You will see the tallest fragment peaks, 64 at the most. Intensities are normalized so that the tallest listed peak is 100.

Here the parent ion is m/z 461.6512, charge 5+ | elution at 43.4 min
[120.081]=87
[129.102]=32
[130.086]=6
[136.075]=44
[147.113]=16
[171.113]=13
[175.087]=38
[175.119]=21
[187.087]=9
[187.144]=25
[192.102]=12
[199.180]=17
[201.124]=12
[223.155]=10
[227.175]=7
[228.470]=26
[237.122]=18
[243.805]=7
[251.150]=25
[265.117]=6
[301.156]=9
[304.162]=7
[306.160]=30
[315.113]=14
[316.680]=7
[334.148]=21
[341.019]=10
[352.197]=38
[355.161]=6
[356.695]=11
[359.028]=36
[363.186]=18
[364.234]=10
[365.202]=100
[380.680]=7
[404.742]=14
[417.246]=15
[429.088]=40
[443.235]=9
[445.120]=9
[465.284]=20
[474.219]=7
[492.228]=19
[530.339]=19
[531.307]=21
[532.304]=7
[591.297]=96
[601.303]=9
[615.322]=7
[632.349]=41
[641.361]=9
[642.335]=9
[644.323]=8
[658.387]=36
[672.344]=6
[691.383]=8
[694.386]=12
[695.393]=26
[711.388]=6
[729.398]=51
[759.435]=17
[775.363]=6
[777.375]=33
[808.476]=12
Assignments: y(1) +K = 147.11, y(4) +NNR = 531.31, y(5) +T = 632.35, y(5)++ = 316.68, y(6) +P = 729.40, y(6)++ = 365.20, y(6)+++ = 243.81, b(3) +TIH = 352.20, b(4) +L = 465.28, b(6) +PE = 691.38, y(1)-H2O = 129.10, y(1)-NH3 = 130.09, y(5)-NH3 = 615.32, y(6)-H2O = 711.39, y(6)-NH3++ = 356.70, b(11)-NH3++ = 644.32, b(12)-H2O++ = 672.34, a(2) = 187.14, internal PEQ = 355.16, internal IHL = 364.23
Candidate: TIHLPEQLKEDGTLPTNNRK
Certainty: 90%
PTMs: none
Chemical formula: C99H166N30O33
Theoretical neutral mass: 2303.2234 Da
Precursor mass error: -1.6 ppm
Cleavages seen: 7 of 19
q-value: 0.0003
Species: Homo sapiens
Measured neutral mass: 2303.220 Da

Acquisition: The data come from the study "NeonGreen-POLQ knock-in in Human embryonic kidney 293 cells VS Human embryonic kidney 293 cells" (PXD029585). Sample organism: Homo sapiens. Recorded for this sample: strain: HEK-293T; material: nuclear extract; extract: mNeonGreen-Trap immunoprecipitation. Peptides were produced with trypsin as the protease. Recorded with HCD fragmentation (instrument: Orbitrap Exploris 480).